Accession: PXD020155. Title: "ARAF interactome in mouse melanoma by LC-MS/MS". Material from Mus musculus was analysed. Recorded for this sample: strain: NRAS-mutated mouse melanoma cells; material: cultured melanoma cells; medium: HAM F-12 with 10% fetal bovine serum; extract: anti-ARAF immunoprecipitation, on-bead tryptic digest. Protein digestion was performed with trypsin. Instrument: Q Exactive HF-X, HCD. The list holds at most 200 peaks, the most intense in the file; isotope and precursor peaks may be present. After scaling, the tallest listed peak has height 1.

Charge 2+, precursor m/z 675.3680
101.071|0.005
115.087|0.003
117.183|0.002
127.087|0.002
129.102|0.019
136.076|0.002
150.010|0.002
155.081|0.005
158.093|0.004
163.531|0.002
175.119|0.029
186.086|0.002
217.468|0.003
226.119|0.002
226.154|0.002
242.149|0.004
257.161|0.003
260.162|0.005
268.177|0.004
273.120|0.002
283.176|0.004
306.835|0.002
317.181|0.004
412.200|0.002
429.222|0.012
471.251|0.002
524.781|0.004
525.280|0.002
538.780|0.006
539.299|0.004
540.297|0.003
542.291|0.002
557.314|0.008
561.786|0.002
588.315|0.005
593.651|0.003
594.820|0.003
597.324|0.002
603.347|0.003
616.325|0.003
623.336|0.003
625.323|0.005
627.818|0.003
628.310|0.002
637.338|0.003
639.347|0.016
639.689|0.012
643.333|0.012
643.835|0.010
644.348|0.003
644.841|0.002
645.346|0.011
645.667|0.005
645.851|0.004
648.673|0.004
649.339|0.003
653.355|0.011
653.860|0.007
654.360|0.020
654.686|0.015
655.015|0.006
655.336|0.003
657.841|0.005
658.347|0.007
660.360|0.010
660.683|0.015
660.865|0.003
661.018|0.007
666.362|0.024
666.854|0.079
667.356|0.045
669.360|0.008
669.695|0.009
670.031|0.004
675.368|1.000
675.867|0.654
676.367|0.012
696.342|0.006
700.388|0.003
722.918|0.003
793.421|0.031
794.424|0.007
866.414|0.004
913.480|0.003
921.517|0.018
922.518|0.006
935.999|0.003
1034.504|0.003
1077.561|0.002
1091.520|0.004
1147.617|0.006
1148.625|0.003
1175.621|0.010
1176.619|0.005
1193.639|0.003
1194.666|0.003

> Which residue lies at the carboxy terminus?
Arginine, i.e. R.

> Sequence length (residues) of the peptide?
12 residues in total.

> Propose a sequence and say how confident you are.
SGQRKPATSYVR [very strong]

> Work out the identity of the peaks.
175.119 is y1; 625.323 is y5; 793.421 is y7; 921.517 is y8; 603.347 is y10 2+; 273.120 is b3; 429.222 is b4; 557.314 is b5; 654.360 is b6; 913.480 is b9; 538.780 is b10 2+; 1175.621 is b11; 588.315 is b11 2+; 158.093 is y1-NH3; 257.161 is y2-NH3; 594.820 is y10-NH3 2+; 623.336 is y11-NH3 2+; 412.200 is b4-NH3; 539.299 is b5-H2O; 637.338 is b6-NH3; 1147.617 is a11; 666.362 is prec-H2O 2+; 666.854 is prec-NH3 2+; 675.368 is prec 2+; 186.086 is internal-GQ; 226.154 is internal-KP; 101.071 is immonium Q; 136.076 is immonium Y; 667.356 is prec-NH3 2+ iso1; 675.867 is prec 2+ iso1; 676.367 is prec 2+ iso2; 794.424 is y7 iso1; 922.518 is y8 iso1; 1148.625 is a11 iso1; 1176.619 is b11 iso1